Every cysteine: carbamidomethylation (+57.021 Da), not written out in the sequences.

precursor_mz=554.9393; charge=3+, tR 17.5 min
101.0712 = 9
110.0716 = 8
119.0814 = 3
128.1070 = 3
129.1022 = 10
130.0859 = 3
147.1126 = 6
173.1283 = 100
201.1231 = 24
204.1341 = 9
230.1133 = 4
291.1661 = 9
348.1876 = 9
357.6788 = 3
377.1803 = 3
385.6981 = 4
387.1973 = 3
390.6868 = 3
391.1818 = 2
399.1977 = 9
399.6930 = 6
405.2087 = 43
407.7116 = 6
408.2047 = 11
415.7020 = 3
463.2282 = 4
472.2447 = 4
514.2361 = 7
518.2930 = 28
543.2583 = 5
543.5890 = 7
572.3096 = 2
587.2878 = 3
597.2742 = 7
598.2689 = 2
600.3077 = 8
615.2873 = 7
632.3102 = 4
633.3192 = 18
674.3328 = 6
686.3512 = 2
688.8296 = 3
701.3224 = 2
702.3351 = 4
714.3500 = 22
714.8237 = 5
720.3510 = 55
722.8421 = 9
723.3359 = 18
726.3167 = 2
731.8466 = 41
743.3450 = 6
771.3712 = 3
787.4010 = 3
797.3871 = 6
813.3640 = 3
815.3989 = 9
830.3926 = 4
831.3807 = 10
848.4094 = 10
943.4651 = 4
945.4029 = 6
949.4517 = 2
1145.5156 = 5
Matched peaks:
173.1283: a2+
720.3510: y8+
405.2087: y5+
731.8466: y14++
518.2930: y6+
201.1231: b2+
714.3500: b6+
723.3359: y14-NH3++
633.3192: y7+
408.2047: b7++
831.3807: y9-NH3+
129.1022: y1-H2O+
848.4094: y9+
815.3989: b7+
348.1876: y4+
399.1977: b7-H2O++
291.1661: y3+
204.1341: y2+
722.8421: y14-H2O++
101.0712: immonium Q
600.3077: b5+
514.2361: internal DRQN
147.1126: y1+
674.3328: y13++
797.3871: b7-H2O+
399.6930: b7-NH3++
1145.5156: b10+
943.4651: b8+
463.2282: b8-H2O++
702.3351: y8-H2O+
230.1133: internal TQ
830.3926: y9-H2O+
130.0859: y1-NH3+
415.7020: y9-H2O++
387.1973: y5-H2O+
787.4010: a7+
357.6788: b6++
949.4517: y10+
Hits:
  SIDRQNTQSDIGGSGK | 0.99
Calculated mass: 1661.7969 Da; Error: -0.5 ppm; Explained intensity: 83%; Backbone bonds with an ion: 13 of 15; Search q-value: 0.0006; Termini: one end was not made by the enzyme; Order not fixed by the main ion series: S1-I2, R4-Q5

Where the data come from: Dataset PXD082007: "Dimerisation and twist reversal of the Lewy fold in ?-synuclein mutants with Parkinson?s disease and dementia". Source organism: Homo sapiens. Sample details: material: brain; extract: sarkosyl-insoluble fraction; method: label-free LC-MS/MS, Q Exactive Plus. Digestion enzyme: trypsin. Fragmentation: HCD.